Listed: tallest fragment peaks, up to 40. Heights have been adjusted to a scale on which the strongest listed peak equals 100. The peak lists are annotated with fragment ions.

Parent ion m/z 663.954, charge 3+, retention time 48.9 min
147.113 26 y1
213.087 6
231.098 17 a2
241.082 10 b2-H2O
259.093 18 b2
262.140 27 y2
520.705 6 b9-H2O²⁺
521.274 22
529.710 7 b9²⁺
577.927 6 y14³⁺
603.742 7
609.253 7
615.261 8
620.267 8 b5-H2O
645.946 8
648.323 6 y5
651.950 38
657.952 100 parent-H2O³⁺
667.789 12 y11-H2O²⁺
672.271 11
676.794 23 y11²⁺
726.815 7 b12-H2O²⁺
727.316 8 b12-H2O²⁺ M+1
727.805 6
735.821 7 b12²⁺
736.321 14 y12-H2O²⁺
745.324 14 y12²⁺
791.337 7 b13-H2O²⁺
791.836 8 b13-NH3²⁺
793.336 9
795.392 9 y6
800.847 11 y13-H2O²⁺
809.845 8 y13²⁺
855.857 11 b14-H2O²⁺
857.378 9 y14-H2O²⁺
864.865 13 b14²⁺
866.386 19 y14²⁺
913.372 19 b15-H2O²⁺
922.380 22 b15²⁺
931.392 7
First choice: EELEHPGVEHFKEEDK, carrying a calcium ion in place of two protons (+37.947 Da) at an undetermined site (prob. 0.90)
Source protein: PHD finger protein 3 (PHF3, Q92576) | Observed mass: 1988.840 Da

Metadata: The origin of the sample is Homo sapiens. The sample: strain: HEK293T; material: cells (anti-FLAG immunoprecipitate); time: 48 h after transfection. Enzymatic digestion was performed using trypsin. The peptide ions were fragmented by HCD; the mass spectrometer was Q Exactive.